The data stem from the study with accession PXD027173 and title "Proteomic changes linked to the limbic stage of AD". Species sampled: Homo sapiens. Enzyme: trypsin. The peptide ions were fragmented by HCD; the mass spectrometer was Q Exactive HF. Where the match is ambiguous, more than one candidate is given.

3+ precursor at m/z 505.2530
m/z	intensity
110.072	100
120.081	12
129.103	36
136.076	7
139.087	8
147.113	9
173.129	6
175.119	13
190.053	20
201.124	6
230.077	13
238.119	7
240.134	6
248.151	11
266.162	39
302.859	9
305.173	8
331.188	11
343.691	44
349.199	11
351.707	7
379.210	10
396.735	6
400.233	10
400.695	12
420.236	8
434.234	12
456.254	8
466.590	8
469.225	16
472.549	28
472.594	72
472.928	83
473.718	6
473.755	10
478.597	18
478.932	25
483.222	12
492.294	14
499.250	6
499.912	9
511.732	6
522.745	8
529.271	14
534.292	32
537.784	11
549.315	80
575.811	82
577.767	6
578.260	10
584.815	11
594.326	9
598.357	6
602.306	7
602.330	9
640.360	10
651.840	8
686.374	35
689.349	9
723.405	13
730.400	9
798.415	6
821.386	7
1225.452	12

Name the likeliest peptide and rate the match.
{"HKT[Phospho]GPNLHGLFGR": 0.98}

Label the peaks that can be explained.
175.119 is y(1), 379.210 is y(3), 492.294 is y(4), 549.315 is y(5), 686.374 is y(6), 343.691 is y(6)^2, 400.233 is y(7)^2, 534.292 is y(10)^2, 266.162 is b(2), 483.222 is b(8)^2, 511.732 is b(9)^2, 575.811 is y(11)-H3PO4^2, 248.151 is b(2)-H2O, 349.199 is b(3)-H3PO4, 730.400 is b(7)-H3PO4, 434.234 is b(8)-H3PO4^2, 472.594 is precursor-H3PO4^3, 499.250 is precursor-H2O^3, 110.072 is Imm-H, 120.081 is Imm-F, 472.928 is precursor-H3PO4^3 iso1

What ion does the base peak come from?
The peak at m/z 110.072 comes from Imm-H, that is, the immonium ion of histidine.

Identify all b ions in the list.
b2, b8 and b9.